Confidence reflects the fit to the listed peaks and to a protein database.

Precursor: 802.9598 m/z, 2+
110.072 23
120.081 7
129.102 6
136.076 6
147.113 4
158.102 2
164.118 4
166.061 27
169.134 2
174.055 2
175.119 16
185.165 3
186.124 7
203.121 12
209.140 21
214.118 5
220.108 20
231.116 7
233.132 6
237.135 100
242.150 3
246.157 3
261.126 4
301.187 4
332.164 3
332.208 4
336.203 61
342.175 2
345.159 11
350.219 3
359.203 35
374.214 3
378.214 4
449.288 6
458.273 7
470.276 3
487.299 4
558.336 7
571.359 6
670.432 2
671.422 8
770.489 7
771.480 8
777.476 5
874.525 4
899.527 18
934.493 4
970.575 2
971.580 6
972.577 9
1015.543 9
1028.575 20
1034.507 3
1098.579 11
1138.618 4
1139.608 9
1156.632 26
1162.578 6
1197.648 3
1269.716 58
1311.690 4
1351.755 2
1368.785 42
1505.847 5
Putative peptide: VHVLQEEVLALQAR
Confidence in the match: near certain, 99%
Chemical formula: C71H121N21O21; Precursor mass error: +0.3 ppm; Explained intensity: 63%; Cleavages seen: 13 of 13; Observed mass: 1603.905 Da; Residues whose order the peaks leave open: none
Annotated peaks: 175.119: y1, 246.157: y2, 374.214: y3, 487.299: y4, 558.336: y5, 671.422: y6, 770.489: y7, 899.527: y8, 1028.575: y9, 1156.632: y10, 1269.716: y11, 1368.785: y12, 1505.847: y13, 237.135: b2, 336.203: b3, 449.288: b4, 934.493: b8, 470.276: y4-17, 1138.618: y10-18, 1139.608: y10-17, 1351.755: y12-17, 209.140: a2, 242.150: int LQ, 350.219: int HVL, 110.072: immonium H

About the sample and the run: The study covers Spodoptera frugiperda and Trichoplusia ni. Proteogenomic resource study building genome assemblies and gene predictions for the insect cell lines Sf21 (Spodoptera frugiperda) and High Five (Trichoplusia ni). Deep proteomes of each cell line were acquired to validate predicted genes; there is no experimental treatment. Conditions of this sample: strain: Sf21; material: cells; extract: tryptic peptides, high pH reversed-phase prefractionated; method: MaxQuant Andromeda peak list, HCD FTMS. The protein sample was treated with trypsin for digestion. Fragments with a clear isotope pattern were recalculated as singly charged ions.